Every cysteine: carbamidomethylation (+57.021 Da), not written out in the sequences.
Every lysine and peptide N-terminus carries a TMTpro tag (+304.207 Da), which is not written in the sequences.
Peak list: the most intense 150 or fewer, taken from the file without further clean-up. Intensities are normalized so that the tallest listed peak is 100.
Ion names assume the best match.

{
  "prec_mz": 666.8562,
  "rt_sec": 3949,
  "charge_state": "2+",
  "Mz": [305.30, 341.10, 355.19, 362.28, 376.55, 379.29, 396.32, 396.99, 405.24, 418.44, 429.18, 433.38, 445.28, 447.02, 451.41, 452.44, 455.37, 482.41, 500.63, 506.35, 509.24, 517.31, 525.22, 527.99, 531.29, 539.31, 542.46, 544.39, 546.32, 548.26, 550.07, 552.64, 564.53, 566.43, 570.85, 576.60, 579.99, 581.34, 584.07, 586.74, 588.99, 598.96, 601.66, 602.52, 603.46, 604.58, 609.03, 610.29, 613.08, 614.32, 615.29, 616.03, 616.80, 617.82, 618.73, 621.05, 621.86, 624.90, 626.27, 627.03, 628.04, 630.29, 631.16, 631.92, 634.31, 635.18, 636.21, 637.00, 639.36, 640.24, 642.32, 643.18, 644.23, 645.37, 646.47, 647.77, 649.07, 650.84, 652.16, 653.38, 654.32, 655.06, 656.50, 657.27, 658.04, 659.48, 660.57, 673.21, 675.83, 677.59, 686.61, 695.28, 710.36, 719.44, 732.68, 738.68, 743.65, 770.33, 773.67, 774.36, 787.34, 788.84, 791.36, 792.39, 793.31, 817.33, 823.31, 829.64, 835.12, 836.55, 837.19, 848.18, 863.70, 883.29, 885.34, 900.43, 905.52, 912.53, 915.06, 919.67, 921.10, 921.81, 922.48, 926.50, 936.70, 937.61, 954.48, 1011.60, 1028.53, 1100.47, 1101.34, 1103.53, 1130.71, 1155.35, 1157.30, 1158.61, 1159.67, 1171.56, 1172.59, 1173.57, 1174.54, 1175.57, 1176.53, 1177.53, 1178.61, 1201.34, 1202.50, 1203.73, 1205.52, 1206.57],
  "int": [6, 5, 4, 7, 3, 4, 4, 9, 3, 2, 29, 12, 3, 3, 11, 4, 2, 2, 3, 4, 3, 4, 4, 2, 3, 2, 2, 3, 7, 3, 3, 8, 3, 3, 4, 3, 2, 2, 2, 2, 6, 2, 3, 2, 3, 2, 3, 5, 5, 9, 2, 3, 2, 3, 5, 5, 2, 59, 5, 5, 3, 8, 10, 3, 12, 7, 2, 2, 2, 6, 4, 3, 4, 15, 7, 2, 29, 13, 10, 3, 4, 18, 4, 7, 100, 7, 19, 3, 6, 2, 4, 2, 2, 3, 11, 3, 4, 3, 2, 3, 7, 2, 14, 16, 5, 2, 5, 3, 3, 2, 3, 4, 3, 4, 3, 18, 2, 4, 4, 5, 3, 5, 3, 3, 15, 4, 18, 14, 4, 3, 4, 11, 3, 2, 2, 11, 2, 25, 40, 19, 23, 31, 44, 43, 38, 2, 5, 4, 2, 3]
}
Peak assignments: y3 +GFR = 379.29; y6 +NMY = 787.34; y7 +L = 900.43; b1 +Q = 433.38; b2 +L = 546.32; b3 +N = 660.57; b4 +M = 791.36; b5 +Y = 954.48; b6 +G = 1011.60; b7 +F = 1158.61; prec-H2O 2+ = 658.04; b7 13C = 1159.67
Shortlist:
* QLNMYGFR	99%
Molecular formula: C54[13C]7H94N14[15N]2O15S | Theoretical neutral mass: 1331.6981 Da | Error: -0.2 ppm | Precursor neutral mass: 1331.698 Da

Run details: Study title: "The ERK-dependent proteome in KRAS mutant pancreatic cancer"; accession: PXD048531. The specimen is from Homo sapiens. Sample conditions: material: cultured cells; health: pancreatic ductal adenocarcinoma (KRAS mutant); extract: total peptides (global proteome); multiplexed conditions: SCH772984 1 uM vs vehicle (DMSO), 1 h and 24 h; fraction: 15. The digest was prepared with trypsin. Fragment spectra were generated by CID and measured on Orbitrap Fusion Lumos. Expect fragment mass errors of up to 0.5 m/z.